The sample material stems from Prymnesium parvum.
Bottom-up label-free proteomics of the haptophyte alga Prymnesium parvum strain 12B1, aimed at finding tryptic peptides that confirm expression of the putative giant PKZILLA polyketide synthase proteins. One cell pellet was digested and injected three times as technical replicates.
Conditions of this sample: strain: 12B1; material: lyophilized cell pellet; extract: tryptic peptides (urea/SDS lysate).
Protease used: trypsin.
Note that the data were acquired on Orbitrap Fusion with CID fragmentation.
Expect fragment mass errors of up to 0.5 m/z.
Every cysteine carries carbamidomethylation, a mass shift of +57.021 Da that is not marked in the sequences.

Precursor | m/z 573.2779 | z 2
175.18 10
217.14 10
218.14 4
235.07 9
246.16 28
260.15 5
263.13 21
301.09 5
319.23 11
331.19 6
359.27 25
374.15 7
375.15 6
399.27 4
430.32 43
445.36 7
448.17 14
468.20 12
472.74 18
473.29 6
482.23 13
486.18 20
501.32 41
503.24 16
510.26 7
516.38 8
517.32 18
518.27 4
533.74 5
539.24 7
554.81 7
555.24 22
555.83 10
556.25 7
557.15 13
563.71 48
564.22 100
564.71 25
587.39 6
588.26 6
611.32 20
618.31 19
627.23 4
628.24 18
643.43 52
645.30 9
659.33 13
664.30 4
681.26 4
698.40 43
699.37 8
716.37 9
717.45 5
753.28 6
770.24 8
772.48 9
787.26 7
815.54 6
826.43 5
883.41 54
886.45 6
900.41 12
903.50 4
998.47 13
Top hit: SGDNEAAAAIAR
Match confidence: 99%
Precursor error: -5.2 ppm
Share of listed intensity explained: 51%
Bond coverage: 8 of 11
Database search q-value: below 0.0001
Protein: Calmodulin (AB1Y20_020913, A0AB34JHB1)
Location: 746-757
Observed mass: 1144.541 Da
Order not fixed by the main ion series: S1-D3
Fragment assignments: 175.18 y1, 246.16 y2, 260.15 b3, 359.27 y3, 374.15 b4, 430.32 y4, 486.18 b5-NH3, 501.32 y5, 503.24 b5, 557.15 b6-NH3, 564.22 p-H2O++, 627.23 b7-H2O, 628.24 b7-NH3, 643.43 y7, 645.30 b7, 716.37 b8, 770.24 b9-NH3, 772.48 y8, 787.26 b9, 883.41 b10-NH3, 886.45 y9, 900.41 b10